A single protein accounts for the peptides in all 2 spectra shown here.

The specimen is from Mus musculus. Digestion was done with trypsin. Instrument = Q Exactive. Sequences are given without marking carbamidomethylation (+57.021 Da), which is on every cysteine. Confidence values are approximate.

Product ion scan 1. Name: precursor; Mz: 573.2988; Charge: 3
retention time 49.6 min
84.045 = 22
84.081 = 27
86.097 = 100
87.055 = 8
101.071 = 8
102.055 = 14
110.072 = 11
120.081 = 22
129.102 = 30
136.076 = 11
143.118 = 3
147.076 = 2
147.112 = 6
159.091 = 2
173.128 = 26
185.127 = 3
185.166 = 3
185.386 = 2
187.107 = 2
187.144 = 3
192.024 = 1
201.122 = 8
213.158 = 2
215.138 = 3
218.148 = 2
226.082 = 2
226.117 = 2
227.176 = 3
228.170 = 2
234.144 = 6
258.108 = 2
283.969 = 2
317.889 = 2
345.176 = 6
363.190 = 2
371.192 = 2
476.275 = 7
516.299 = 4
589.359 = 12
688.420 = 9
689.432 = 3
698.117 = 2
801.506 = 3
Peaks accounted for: 147.112 (y(1)), 234.144 (y(2)), 363.190 (y(3)), 589.359 (y(5)), 688.420 (y(6)), 801.506 (y(7)), 516.299 (y(9)²⁺), 201.122 (b(2)), 129.102 (y(1)-H2O), 345.176 (y(3)-H2O), 173.128 (a(2)), 185.166 (int(IV-CO)), 187.144 (int(TI-CO)), 213.158 (int(IV)), 215.138 (int(TI)), 227.176 (int(LL)), 258.108 (int(QE)), 84.045 (E-H2O immonium), 84.081 (K-NH3 immonium), 86.097 (L/I immonium), 87.055 (N immonium), 101.071 (Q immonium), 102.055 (E immonium)
Possible peptides:
* SLDENQETIVLLESK	almost certain, 99%

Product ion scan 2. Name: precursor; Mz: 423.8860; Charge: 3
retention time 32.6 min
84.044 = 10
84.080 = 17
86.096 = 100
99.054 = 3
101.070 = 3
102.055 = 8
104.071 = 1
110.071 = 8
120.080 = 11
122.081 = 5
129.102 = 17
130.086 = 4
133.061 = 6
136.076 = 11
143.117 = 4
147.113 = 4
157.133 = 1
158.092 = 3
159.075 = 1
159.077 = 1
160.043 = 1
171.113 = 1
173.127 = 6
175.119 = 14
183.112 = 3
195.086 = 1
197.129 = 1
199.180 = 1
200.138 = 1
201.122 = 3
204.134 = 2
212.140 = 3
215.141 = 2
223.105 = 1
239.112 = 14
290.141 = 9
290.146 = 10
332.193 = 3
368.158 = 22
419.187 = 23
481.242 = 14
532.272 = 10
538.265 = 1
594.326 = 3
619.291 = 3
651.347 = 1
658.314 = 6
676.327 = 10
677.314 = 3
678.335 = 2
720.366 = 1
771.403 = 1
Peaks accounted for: 175.119 (y(1)), 290.146 (y(2)), 419.187 (y(3)), 532.272 (y(4)), 676.327 (y(6)), 239.112 (b(2)), 368.158 (b(3)), 481.242 (b(4)), 594.326 (b(5)), 651.347 (b(6)), 158.092 (y(1)-NH3), 658.314 (y(6)-H2O), 771.403 (y(7)-H2O), 720.366 (b(7)-H2O), 143.117 (int(LG-CO)), 171.113 (int(LG)), 173.127 (int(SL-CO)), 183.112 (int(SL-H2O)), 201.122 (int(SL)), 84.044 (E-H2O immonium), 86.096 (L/I immonium), 102.055 (E immonium), 110.071 (H immonium)
Possible peptides:
* THEILGSLEDR	almost certain, 99%

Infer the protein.
Nestin (Nes, Q6P5H2).